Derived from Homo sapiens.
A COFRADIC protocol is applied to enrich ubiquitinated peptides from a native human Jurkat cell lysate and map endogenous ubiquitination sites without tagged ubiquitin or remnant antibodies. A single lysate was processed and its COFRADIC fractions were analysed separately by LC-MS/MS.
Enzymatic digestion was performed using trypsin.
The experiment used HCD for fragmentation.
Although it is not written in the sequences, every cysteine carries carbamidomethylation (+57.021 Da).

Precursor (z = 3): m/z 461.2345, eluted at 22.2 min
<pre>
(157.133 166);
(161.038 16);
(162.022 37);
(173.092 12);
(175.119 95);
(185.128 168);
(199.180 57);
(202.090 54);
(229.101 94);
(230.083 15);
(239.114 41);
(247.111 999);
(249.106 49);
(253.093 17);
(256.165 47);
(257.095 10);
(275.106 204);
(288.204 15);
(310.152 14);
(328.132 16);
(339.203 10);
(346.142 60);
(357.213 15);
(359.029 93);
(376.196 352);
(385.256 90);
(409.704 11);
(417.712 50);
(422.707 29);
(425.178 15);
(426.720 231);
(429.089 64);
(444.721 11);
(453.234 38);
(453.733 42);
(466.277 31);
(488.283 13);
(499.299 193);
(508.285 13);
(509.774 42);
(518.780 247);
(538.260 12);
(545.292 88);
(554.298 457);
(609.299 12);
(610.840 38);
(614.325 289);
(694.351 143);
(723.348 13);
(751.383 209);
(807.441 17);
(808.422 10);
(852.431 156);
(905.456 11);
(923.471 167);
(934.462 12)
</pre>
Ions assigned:
ion	m/z
y1 +R	175.119
y2 +L	288.204
y3 +P	385.256
y4 +N	499.299
y5 +D	614.325
y6 +H	751.383
y6^2+	376.196
y7 +T	852.431
y7^2+	426.720
y8 +A	923.471
y9^2+ +L	518.780
y10^2+ +A	554.298
y11^2+ +L	610.840
y7-18^2+	417.712
y8-18	905.456
y8-18^2+	453.234
y9-18^2+	509.774
y10-18^2+	545.292
int. LA-28	157.133
int. AT	173.092
int. LA	185.128
int. TH	239.114
int. HD	253.093
int. ALA	256.165
int. ATH	310.152
int. ALAT	357.213
int. ATHD	425.178
y8-18^2+ isotope	453.733
Assignment: CLALATHDNPLR as its M+1 isotope (90%)
Formula: C58H97N19O18S
Intensity explained: 61%
Bond coverage: 11 of 11
From protein: Sarcoplasmic/endoplasmic reticulum calcium ATPase 2 (ATP2A2, P16615)
Residues: 560-571
Protein's organism: Homo sapiens